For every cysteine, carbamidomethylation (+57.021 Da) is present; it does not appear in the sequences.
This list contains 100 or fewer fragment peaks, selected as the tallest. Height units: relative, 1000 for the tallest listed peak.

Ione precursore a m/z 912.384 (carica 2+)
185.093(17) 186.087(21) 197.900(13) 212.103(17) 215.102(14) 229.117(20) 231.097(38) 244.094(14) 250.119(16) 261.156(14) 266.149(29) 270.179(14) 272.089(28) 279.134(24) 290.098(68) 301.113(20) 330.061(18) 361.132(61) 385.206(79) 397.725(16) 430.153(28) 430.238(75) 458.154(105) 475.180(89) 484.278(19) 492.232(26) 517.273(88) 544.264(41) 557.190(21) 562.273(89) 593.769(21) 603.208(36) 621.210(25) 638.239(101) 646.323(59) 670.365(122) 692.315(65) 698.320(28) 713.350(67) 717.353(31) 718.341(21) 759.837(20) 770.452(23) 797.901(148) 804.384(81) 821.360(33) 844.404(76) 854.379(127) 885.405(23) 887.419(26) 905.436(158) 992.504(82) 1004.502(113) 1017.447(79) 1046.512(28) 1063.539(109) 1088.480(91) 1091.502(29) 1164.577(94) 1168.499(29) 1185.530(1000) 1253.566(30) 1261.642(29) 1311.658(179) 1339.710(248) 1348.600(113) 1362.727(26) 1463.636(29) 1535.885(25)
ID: SSDANYPAYYESWNR picked at isotope +1
Probability: 85%
Runners-up: none found
Modifications: none
Monoisotopic mass: 1821.7594 Da
Bonds covered: 8 of 14
Organism: Homo sapiens
Observed mass: 1822.753 Da (M+1 peak)
Fragment annotation: 1185.530 -> y9 | 854.379 -> y6 | 1348.600 -> y10 | 458.154 -> b5-NH3 | 638.239 -> b6 | 1088.480 -> y8 | 475.180 -> b5 | 562.273 -> y4 | 1017.447 -> y7 | 290.098 -> b3 | 361.132 -> b4 | 544.264 -> y4-H2O | 1168.499 -> y9-NH3 | 272.089 -> b3-H2O | 621.210 -> b6-NH3 | 186.087 -> internal AN | 301.113 -> internal DAN

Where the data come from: Taxonomy: Homo sapiens. Recorded for this sample: material: cell lysate tryptic digest; method: 1D RP UHPLC-MS/MS, 600 min gradient. Digested with trypsin. Frag. method: HCD.